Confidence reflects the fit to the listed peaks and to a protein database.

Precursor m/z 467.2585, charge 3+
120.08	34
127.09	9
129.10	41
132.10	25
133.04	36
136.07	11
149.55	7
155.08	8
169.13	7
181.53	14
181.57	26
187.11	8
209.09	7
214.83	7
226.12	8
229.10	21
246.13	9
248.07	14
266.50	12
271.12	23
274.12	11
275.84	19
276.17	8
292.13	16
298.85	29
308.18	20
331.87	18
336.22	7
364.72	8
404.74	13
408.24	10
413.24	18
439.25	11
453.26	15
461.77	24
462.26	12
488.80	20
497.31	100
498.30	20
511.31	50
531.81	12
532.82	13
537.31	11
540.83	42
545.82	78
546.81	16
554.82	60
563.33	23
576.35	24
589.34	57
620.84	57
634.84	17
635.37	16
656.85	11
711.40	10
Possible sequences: {"MRKVRGPPVSC(cam)I": "secure, 99%"}
Formula: C59H106N20O15S2; Bonds covered: 6 of 11; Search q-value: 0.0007; From protein: Lactotransferrin (LTF, P02788); Position in protein: 45-56; Species: Homo sapiens; Observed mass: 1398.754 Da; Order not shown by the fragments: M1-G6
What each peak is:
  132.10 y1
  133.04 C(cam) immonium
  271.12 b2-17
  274.12 y2-18
  292.13 y2
  364.72 b6^2
  404.74 b7-17^2
  413.24 b7^2
  453.26 b8-17^2
  461.77 b8^2
  511.31 b9^2
  545.82 b10-18^2
  554.82 b10^2
  634.84 b11^2
  711.40 b6-17

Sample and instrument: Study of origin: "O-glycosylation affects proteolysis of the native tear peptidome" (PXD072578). Sample: Homo sapiens. Sample details: material: tear fluid; extract: endogenous peptides (10 kDa filtrate). Keep in mind that nobody digested this sample with a protease before measuring it. The fragmentation method was HCD, and the measurements were made on Orbitrap Eclipse.